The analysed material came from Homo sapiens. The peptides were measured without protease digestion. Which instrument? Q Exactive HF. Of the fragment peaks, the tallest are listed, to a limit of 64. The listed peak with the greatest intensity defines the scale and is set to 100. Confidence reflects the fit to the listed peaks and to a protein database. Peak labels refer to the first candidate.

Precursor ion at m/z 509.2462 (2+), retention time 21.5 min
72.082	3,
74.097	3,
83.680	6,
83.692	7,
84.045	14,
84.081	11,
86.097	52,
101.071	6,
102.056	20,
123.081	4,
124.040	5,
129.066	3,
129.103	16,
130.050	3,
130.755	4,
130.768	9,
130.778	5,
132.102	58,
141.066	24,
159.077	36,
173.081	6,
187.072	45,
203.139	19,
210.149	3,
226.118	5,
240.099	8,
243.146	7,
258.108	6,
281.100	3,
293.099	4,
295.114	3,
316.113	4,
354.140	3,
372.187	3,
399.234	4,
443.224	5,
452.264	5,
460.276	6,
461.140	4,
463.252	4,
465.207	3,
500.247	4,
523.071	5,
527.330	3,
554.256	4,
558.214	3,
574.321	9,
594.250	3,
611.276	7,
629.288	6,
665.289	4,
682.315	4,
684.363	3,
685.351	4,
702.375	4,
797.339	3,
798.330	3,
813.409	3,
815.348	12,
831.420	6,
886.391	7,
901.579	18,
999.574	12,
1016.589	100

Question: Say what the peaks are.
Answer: 132.102 -> y1, 203.139 -> y2, 460.276 -> y4, 574.321 -> y5, 702.375 -> y6, 831.420 -> y7, 187.072 -> b2, 316.113 -> b3, 558.214 -> b5, 815.348 -> b7, 886.391 -> b8, 684.363 -> y6-H2O, 685.351 -> y6-NH3, 813.409 -> y7-H2O, 797.339 -> b7-H2O, 798.330 -> b7-NH3, 159.077 -> a2, 500.247 -> p-H2O++, 240.099 -> int(EQ-H2O), 243.146 -> int(NK), 258.108 -> int(EQ), 372.187 -> int(NKE), 443.224 -> int(NKEA), 84.045 -> E-H2O immonium, 84.081 -> K-NH3 immonium, 86.097 -> L/I immonium, 101.071 -> Q immonium, 102.056 -> E immonium

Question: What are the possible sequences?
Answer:
#1 GEEQNKEAL [near certain, 99%]